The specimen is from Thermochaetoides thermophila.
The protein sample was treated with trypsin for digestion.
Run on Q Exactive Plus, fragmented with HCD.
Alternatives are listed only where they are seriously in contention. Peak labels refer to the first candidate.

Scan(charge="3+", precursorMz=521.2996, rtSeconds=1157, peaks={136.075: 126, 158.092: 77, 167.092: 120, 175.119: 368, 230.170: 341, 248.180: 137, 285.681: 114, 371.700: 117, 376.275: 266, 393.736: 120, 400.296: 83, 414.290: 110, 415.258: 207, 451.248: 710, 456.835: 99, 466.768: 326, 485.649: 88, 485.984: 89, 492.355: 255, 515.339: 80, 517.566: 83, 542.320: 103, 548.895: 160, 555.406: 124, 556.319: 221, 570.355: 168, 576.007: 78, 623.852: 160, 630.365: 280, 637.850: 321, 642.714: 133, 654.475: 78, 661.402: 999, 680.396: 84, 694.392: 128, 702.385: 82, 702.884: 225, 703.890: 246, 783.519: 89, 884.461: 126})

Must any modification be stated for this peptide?
Yes, namely a TMT 6/10/11-plex tag on the N-terminus.

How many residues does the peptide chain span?
It contains 11 residues.

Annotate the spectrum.
175.119	y1
661.402	y5
466.768	y7(2+)
414.290	b2
515.339	b3
630.365	b4
393.736	b5(2+)
451.248	b6(2+)
556.319	b8(2+)
637.850	b9(2+)
694.392	b10(2+)
158.092	y1-17
884.461	b6-17
136.075	immonium Y
230.170	intact tag

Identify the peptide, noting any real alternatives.
1) (+229.16)-AITDRDPLYLR, probability 0.99

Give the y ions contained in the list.
y1, y5 and y7.

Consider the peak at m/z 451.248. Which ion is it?
m/z 451.248 = b6(2+); the first 6 residues (AITDRD), charge 2+.

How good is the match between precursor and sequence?
m/z calculated: 521.3015. Resulting error: -3.7 ppm.